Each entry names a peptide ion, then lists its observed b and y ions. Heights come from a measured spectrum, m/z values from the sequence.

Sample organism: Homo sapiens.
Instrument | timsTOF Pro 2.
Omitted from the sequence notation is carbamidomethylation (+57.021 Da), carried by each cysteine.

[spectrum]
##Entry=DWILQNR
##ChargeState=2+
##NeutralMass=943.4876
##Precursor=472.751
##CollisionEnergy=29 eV
# mass;I(rel);Ion
289.1619;104;y2
302.1135;172;b2
415.1976;244;b3
417.2205;419;y3
530.3045;910;y4
643.3886;999;y5

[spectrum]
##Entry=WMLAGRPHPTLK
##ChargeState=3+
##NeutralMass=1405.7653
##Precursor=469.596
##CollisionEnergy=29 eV
# mass;I(rel);Ion
361.2445;445;y3
453.2694;999;y8(2+)
458.2973;789;y4
488.7880;407;y9(2+)
545.3300;428;y10(2+)
610.8503;663;y11(2+)
630.8372;785;b11(2+)
692.4090;819;y6
848.5101;420;y7
976.5687;420;y9

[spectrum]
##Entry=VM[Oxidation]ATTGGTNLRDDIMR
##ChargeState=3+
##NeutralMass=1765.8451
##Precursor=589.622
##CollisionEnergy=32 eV
# mass;I(rel);Ion
419.2435;395;y3
516.7664;633;y8(2+)
534.2704;288;y4
567.2902;401;y9(2+)
595.8010;427;y10(2+)
624.3117;441;y11(2+)
649.2974;270;y5
674.8117;290;b13(2+)
674.8355;801;y12(2+)
725.3594;572;y13(2+)
760.8779;999;y14(2+)
834.3956;349;y15(2+)

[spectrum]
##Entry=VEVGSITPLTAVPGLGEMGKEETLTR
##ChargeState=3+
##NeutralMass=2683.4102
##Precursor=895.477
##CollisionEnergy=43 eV
# mass;I(rel);Ion
276.1666;663;y2
385.2082;745;b4
472.2402;659;b5
490.2984;427;y4
585.3243;422;b6
686.3719;622;b7
748.3835;659;y6
759.3851;522;y14(2+)
808.9193;536;y15(2+)
844.4378;568;y16(2+)
876.4785;490;y7
894.9617;440;y17(2+)
896.5088;527;b9
933.5000;413;y8
951.5037;291;y18(2+)
1000.0301;581;y19(2+)
1050.5540;804;y20(2+)
1064.5405;340;y9
1068.5935;608;b11
1107.0959;604;y21(2+)
1150.6119;999;y22(2+)
1167.6620;540;b12
1179.1227;536;y23(2+)
1193.5830;400;y10
1228.6569;427;y24(2+)